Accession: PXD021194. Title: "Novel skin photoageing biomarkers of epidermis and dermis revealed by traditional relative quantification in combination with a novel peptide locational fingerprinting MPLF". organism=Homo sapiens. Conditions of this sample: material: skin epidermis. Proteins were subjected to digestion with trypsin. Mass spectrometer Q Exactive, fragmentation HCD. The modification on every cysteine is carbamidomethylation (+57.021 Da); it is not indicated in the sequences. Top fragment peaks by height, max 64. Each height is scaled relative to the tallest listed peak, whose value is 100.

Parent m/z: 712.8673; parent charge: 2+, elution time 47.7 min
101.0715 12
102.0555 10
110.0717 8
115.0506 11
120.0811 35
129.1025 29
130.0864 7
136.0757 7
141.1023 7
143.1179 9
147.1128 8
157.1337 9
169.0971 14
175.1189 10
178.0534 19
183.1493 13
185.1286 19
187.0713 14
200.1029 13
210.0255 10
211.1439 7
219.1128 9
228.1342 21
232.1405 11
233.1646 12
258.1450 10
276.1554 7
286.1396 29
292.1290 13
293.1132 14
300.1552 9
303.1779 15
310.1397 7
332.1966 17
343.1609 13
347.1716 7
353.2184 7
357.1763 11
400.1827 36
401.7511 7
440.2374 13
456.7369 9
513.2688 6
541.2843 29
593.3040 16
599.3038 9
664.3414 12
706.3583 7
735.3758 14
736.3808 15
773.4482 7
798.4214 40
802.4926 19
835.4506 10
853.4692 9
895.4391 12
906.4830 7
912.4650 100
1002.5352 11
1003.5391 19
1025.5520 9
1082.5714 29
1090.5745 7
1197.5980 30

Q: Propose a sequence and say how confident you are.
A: {"[Carbamyl]-ALDGINSGITHAGR": "probable"}

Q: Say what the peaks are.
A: y9 = 912.4650, y8 = 798.4214, b4 = 400.1827, y12 = 1197.5980, y5 = 541.2843, internal LDG = 286.1396, y11 = 1082.5714, b2 = 228.1342, y3 = 303.1779, y4 = 440.2374, b3 = 343.1609, y9-NH3 = 895.4391, b1 = 115.0506, y2 = 232.1405, internal SGI = 258.1450, y1 = 175.1189, y10 = 1025.5520, y9²⁺ = 456.7369, y12²⁺ = 599.3038, immonium H = 110.0717, b5 = 513.2688